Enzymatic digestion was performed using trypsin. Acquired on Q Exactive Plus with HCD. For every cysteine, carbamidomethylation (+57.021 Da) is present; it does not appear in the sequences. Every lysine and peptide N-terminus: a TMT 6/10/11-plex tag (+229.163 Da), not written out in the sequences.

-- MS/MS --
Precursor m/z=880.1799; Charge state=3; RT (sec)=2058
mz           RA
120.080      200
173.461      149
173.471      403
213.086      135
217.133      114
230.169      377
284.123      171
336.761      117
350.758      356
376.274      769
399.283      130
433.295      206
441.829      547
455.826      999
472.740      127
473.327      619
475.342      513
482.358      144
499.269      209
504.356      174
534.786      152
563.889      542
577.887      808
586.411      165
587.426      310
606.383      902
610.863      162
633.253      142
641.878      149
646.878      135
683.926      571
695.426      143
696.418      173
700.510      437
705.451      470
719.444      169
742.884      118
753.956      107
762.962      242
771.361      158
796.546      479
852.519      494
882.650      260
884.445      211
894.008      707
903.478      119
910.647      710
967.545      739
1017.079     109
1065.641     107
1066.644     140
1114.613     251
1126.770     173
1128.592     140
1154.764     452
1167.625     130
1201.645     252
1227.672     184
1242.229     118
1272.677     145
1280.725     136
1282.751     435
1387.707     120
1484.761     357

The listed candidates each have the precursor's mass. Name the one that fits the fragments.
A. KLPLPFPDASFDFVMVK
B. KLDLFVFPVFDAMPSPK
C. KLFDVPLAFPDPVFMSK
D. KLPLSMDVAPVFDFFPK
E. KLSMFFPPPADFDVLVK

Choice A, KLPLPFPDASFDFVMVK. Matched b and y ions: 26 for A, 5 for B, 4 for C, 8 for D and 6 for E.

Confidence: 0.99
Fragment matches: [(120.08, "F immonium"), (213.09, "int PD"), (230.17, "whole tag"), (284.12, "int PDA"), (350.76, "b2++"), (376.27, "y1"), (399.28, "b3++"), (455.83, "b4++"), (475.34, "y2"), (504.36, "b5++"), (577.89, "b6++"), (587.43, "b1"), (606.38, "y3"), (633.25, "int PDASFD"), (683.93, "b8++"), (700.51, "b2"), (705.45, "y4"), (719.44, "b9++"), (742.88, "y11++"), (753.96, "b10-H2O++"), (762.96, "b10++"), (852.52, "y5"), (882.65, "a4"), (894.01, "b12++"), (910.65, "b4"), (967.55, "y6"), (1017.08, "b14++"), (1114.61, "y7"), (1126.77, "a6"), (1154.76, "b6"), (1201.65, "y8"), (1272.68, "y9"), (1387.71, "y10"), (1484.76, "y11")]